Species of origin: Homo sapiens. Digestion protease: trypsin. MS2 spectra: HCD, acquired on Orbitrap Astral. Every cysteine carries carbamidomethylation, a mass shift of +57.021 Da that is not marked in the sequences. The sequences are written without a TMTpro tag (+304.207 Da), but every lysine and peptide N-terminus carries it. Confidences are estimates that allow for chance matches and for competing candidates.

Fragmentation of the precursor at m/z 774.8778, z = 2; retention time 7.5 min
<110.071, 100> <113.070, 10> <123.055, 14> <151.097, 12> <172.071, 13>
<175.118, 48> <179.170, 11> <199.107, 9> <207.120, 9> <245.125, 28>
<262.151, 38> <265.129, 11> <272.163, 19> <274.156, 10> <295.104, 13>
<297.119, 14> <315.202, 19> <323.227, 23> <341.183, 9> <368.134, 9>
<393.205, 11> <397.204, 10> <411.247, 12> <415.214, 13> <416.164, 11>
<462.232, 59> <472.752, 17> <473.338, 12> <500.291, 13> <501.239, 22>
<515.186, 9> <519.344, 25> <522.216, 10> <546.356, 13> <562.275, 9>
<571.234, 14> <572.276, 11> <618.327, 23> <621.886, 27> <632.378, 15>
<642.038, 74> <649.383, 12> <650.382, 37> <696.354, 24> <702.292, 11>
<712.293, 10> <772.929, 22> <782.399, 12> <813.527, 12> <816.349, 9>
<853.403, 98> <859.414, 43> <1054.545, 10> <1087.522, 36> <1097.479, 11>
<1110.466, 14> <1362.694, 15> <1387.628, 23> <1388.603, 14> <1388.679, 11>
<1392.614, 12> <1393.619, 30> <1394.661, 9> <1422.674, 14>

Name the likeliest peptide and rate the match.
#1 FEDYLN(+0.98)AESR (prob. 0.99)

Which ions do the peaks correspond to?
{"853.403": "y_7", "462.232": "y_4", "175.118": "y_1", "859.414": "b_4", "262.151": "y_2", "1087.522": "b_6", "245.125": "y_2-NH3", "696.354": "b_3", "1097.479": "y_9"}

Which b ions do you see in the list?
b3, b4 and b6.

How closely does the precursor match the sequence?
The error is -1.2 ppm, given a calculated m/z of 774.8787.